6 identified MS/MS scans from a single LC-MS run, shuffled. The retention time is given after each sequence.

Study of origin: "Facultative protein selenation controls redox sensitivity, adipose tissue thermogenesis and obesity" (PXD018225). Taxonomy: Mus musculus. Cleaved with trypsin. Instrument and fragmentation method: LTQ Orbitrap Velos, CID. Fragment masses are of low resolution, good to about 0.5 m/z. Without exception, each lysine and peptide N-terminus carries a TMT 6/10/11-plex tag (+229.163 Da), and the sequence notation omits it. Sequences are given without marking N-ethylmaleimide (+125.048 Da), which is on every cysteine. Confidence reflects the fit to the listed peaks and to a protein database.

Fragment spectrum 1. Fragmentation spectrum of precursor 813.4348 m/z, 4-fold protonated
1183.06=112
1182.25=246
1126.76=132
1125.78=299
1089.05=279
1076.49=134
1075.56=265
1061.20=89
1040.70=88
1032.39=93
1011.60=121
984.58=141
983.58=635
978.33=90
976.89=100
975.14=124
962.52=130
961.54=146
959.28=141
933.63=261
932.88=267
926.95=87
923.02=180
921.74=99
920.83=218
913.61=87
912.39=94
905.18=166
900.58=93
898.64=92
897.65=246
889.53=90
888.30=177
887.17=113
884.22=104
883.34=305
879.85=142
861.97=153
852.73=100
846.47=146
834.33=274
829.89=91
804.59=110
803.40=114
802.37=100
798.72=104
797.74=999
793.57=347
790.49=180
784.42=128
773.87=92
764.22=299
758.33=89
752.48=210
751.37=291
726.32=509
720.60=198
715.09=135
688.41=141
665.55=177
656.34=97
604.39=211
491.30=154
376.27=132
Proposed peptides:
- VVM[Oxidation]ITGDNPLTACHVAQELHFIDK	99%
Labelled peaks: 983.58 is y14(2+), 726.32 is y16(3+), 883.34 is b21(3+), 1125.78 is b18(2+), 751.37 is y4, 1089.05 is y16(2+), 932.88 is y13(2+), 1075.56 is b8, 1182.25 is b19(2+), 897.65 is y12(2+), 604.39 is y3, 665.55 is y9(2+), 491.30 is y2, 961.54 is b7, 846.47 is b6, 688.41 is b4, 715.09 is y10(2+), 1076.49 is b8+i, 376.27 is y1, 1061.20 is b17(2+)
Retention time: 102.1 min

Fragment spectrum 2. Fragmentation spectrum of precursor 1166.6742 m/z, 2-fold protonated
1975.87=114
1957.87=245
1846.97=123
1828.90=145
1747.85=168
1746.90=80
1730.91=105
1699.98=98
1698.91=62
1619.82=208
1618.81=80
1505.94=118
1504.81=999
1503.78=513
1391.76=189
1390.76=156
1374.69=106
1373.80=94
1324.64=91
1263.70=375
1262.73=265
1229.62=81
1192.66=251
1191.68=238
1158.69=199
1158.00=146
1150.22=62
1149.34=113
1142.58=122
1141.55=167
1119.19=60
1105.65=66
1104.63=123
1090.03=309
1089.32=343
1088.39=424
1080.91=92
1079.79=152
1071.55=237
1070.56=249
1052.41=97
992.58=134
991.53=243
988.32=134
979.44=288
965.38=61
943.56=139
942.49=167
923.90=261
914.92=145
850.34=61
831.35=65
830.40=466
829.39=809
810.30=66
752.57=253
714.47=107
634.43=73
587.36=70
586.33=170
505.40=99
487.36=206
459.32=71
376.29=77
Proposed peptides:
- QEVQDLQASLKEEK	99%
Labelled peaks: 829.39 is b5, 1503.78 is y9, 830.40 is b5+i, 1262.73 is y7, 752.57 is y9(2+), 1070.56 is b7, 991.53 is y4, 1191.68 is y6, 487.36 is b2 or y2-18, 586.33 is b3, 942.49 is b6, 1141.55 is b8, 1390.76 is y8, 988.32 is y13(2+), 992.58 is y4+i, 1104.63 is y5, 1142.58 is b8+i, 714.47 is b4, 505.40 is y2, 1373.80 is y8-17, 1324.64 is b10-17, 1746.90 is y11, 1618.81 is y10, 376.29 is y1, 634.43 is y3, 459.32 is a2, 587.36 is b3+i, 1105.65 is y5+i, 810.30 is y10(2+), 1698.91 is b11
Retention time: 35.4 min

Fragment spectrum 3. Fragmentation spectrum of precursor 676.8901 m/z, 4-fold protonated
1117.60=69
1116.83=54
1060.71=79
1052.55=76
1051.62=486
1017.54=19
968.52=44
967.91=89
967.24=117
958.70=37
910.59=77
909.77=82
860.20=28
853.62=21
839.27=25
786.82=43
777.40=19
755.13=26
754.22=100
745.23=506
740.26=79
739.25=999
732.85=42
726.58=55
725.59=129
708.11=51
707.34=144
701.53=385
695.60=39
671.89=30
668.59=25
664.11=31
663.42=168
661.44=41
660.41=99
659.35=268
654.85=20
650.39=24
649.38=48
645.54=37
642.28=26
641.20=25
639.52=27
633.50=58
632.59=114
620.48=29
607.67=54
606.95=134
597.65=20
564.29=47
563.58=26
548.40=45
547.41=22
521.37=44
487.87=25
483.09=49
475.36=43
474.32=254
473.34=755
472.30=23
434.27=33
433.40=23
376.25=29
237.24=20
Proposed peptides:
- FSMPTLKGEGPDVDVSLPK	95%
Labelled peaks: 473.34 is y2, 474.32 is y2+i, 725.59 is b9(2+), 967.24 is b14(2+), 632.59 is b7(2+), 754.22 is b10(2+), 909.77 is b13(2+), 1116.83 is b17(2+), 376.25 is y1, 860.20 is b12(2+)
Retention time: 85.7 min

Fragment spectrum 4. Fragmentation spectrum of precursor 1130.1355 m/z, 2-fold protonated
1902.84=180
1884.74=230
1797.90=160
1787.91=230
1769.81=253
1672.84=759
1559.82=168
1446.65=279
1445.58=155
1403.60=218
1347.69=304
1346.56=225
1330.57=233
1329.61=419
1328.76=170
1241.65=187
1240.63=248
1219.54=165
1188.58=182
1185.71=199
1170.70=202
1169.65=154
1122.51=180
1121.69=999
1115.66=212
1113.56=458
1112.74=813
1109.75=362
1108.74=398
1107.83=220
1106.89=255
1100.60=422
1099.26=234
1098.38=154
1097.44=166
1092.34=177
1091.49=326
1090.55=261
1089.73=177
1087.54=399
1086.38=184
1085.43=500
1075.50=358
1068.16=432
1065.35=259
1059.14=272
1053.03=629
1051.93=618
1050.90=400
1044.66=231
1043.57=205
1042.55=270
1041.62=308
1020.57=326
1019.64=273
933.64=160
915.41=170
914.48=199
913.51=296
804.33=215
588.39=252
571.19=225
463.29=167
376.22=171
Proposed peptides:
- SRDLLVQQASQCLSK	99%
Labelled peaks: 1041.62 is b7, 913.51 is b6, 1019.64 is y6, 1090.55 is y7, 588.39 is b3, 1240.63 is b9, 1346.56 is y9, 571.19 is b3-17, 804.33 is y4, 914.48 is b6+i, 1241.65 is b9+i, 376.22 is y1, 1328.76 is y9-18, 463.29 is y2, 1445.58 is y10, 1169.65 is b8
Retention time: 49.3 min

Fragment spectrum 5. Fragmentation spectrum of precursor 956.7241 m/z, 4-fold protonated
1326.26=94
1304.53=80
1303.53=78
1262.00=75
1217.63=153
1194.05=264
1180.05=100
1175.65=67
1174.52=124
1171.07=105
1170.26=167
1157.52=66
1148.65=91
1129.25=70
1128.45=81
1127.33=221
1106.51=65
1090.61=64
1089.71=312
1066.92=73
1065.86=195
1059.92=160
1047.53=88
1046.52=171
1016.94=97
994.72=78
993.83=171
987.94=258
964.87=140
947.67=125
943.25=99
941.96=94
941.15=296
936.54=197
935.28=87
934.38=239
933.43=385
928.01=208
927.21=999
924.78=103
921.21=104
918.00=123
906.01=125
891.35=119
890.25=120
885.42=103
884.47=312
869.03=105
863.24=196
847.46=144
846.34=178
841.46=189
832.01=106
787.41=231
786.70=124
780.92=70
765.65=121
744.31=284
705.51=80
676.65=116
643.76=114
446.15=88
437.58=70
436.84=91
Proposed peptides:
- AKVDEFPLCGHM[Oxidation]VSDEYEQLSSEALEAAR	99%
Labelled peaks: 927.21 is b19(3+), 933.43 is y9, 884.47 is b18(3+), 934.38 is y9+i, 846.34 is y8, 1046.52 is y10, 1174.52 is y11, 1180.05 is b16(2+), 436.84 is b4(2+), 1148.65 is b6, 1047.53 is y10+i, 446.15 is y4, 1304.53 is y12+i, 1303.53 is y12, 1175.65 is y11+i, 1157.52 is y11-17
Retention time: 89.6 min

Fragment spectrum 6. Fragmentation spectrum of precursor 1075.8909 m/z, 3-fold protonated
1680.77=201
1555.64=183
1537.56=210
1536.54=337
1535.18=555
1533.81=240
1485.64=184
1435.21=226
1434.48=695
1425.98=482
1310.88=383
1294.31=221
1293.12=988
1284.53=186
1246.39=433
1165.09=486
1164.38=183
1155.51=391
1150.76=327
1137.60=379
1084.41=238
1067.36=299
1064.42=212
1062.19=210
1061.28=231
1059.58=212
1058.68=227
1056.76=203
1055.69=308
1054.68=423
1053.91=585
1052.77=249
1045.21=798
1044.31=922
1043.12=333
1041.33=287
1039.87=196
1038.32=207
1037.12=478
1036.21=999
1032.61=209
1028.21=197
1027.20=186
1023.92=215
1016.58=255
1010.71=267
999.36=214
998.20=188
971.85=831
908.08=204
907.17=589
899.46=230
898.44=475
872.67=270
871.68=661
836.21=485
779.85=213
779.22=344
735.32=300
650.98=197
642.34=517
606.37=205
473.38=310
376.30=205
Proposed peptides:
- EPADAKTEEQIAAEEAWYETEK	99%
Labelled peaks: 1036.21 is b15(2+), 1293.12 is y18(2+), 971.85 is b14(2+), 1434.48 is y21(2+), 871.68 is b12(2+), 907.17 is b13(2+), 642.34 is b4, 1165.09 is b17(2+), 836.21 is b11(2+), 1425.98 is b21(2+), 898.44 is y5, 1246.39 is b18(2+), 1155.51 is y7, 1310.88 is b19(2+), 735.32 is y4, 1084.41 is y6, 899.46 is y5+i, 779.85 is b10(2+), 376.30 is y1, 606.37 is y3, 1028.21 is y15(2+), 650.98 is b8(2+), 1284.53 is y8, 1027.20 is b15-18(2+), 1555.64 is y11
Retention time: 55.4 min